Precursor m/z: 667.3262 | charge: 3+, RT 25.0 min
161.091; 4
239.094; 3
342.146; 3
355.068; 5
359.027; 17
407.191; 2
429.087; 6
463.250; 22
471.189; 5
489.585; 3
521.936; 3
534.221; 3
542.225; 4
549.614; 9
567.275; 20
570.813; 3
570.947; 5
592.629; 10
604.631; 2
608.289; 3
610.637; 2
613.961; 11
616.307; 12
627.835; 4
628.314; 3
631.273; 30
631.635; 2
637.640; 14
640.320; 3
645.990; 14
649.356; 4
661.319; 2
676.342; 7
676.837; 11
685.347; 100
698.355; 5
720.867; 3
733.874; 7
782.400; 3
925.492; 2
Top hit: VRRGNVAGDSKNDPPM(+15.99)EAA
Posterior probability: 0.90
Molecular formula: C80H134N28O30S | Precursor mass error: +1.3 ppm | Cleavages seen: 7 of 18 | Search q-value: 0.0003 | Order taken from the database: V1-D9, S10-K11, M16-E17
Fragment matches: 161.09: y2+; 342.15: int PPM(+15.99); 463.25: b9++; 471.19: int PPM(+15.99)E; 534.22: y5+; 542.23: int PPM(+15.99)EA; 567.28: y6-CH4SO+; 570.81: b11++; 627.84: b12++; 631.27: y6+; 645.99: precursor-CH4SO+++; 661.32: precursor-H2O+++; 676.34: b13-H2O++; 676.84: b13-NH3++; 685.35: b13++; 733.87: b14++; 782.40: b15++; 925.49: b9+

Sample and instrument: Organism of origin: Homo sapiens. Experimental condition: material: tumor tissue; clinical group: clear cell renal cell carcinoma; extract: HLA class II peptides (Tü39 and L243 immunoprecipitation). Sample preparation did not include digestion with a protease. Recorded with HCD fragmentation (instrument: LTQ Orbitrap).